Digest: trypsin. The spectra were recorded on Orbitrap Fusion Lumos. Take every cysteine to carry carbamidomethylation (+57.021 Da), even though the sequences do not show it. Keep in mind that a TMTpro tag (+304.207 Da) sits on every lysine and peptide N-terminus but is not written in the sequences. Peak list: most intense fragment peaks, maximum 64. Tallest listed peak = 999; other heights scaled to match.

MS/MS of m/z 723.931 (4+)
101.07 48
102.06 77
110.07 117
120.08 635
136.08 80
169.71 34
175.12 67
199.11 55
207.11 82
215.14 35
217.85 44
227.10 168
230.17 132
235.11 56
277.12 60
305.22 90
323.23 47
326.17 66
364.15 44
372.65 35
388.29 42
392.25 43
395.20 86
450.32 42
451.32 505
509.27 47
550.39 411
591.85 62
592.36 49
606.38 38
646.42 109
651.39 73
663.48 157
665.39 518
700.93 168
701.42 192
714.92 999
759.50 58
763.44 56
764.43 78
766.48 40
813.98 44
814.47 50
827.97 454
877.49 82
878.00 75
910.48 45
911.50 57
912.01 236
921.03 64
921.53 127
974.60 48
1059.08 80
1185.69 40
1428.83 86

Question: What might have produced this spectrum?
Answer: NATGPRPALFVPEVSFELLVK
P(correct): 99%
Close rivals: n/a

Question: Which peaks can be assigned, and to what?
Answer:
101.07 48 ?
102.06 77 imm E
110.07 117 ?
120.08 635 imm F
136.08 80 ?
169.71 34 ?
175.12 67 ?
199.11 55 int PE-CO
207.11 82 int SF-CO
215.14 35 ?
217.85 44 ?
227.10 168 int PE
230.17 132 ?
235.11 56 int SF
277.12 60 int FE
305.22 90 intact tag
323.23 47 ?
326.17 66 int VPE
364.15 44 int SFE
372.65 35 ?
388.29 42 ?
392.25 43 ?
395.20 86 ?
450.32 42 ?
451.32 505 y1
509.27 47 ?
550.39 411 y2
591.85 62 b9 2+
592.36 49 ?
606.38 38 ?
646.42 109 ?
651.39 73 ?
663.48 157 y3
665.39 518 b10 2+
700.93 168 ?
701.42 192 ?
714.92 999 b11 2+
759.50 58 ?
763.44 56 b12 2+
764.43 78 ?
766.48 40 ?
813.98 44 ?
814.47 50 ?
827.97 454 b13 2+
877.49 82 ?
878.00 75 ?
910.48 45 ?
911.50 57 ?
912.01 236 b15-H2O 2+
921.03 64 b15 2+
921.53 127 b15 2+ M+1
974.60 48 ?
1059.08 80 b17 2+
1185.69 40 ?
1428.83 86 b11

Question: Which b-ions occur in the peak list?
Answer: b9, b10, b11, b12, b13, b15 and b17.

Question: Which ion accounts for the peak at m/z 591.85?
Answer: m/z 591.85 is labelled b9 2+, which refers to the first 9 residues (NATGPRPAL), charge 2+.

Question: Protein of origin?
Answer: Dynamin-1-like protein (Dnm1l, Q8K1M6), residues 398 to 418.

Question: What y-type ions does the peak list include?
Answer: y1, y2 and y3.